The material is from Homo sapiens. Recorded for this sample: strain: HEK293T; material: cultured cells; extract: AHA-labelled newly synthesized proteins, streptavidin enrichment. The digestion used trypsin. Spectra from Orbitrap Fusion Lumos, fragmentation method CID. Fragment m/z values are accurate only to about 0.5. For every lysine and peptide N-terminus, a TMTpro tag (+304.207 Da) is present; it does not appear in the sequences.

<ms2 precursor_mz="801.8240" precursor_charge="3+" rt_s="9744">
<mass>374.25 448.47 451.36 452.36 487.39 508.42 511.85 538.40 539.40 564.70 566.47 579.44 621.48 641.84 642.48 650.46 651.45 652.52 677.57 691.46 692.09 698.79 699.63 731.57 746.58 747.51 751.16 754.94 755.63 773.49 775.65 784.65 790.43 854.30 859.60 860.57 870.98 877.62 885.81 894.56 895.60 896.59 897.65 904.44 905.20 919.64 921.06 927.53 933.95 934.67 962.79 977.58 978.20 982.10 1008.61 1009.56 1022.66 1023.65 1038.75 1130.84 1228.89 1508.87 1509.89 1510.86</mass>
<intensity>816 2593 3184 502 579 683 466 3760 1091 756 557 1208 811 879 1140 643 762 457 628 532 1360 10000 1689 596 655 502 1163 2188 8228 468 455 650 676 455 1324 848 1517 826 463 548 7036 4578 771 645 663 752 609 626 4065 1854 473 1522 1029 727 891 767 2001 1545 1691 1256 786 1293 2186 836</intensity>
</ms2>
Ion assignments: 451.36 is y(1), 538.40 is y(2), 651.45 is y(3), 895.60 is y(5), 448.47 is y(5)(2+), 1008.61 is y(6), 691.46 is y(9)(2+), 746.58 is b(5), 859.60 is b(6), 1022.66 is b(7), 641.84 is b(9)(2+), 698.79 is b(10)(2+), 1508.87 is b(11), 754.94 is b(11)(2+), 933.95 is b(14)(2+), 452.36 is y(1) iso1, 539.40 is y(2) iso1, 860.57 is b(6) iso1, 896.59 is y(5) iso1, 1023.65 is b(7) iso1
Proposed peptides:
  GLATVIYPYLLPFISK	confident
Modifications: only the fixed ones; Chemical formula: C106[13C]14H189N19[15N]4O27; Precursor error: +1.1 ppm; Intensity explained: 52%; Bonds covered: 9 of 15; Source protein: E3 ubiquitin-protein ligase listerin (LTN1, O94822); Location: 354-369; Neutral mass: 2402.450 Da; Residues whose order the peaks leave open: G1-V5, P8-Y9, P12-F13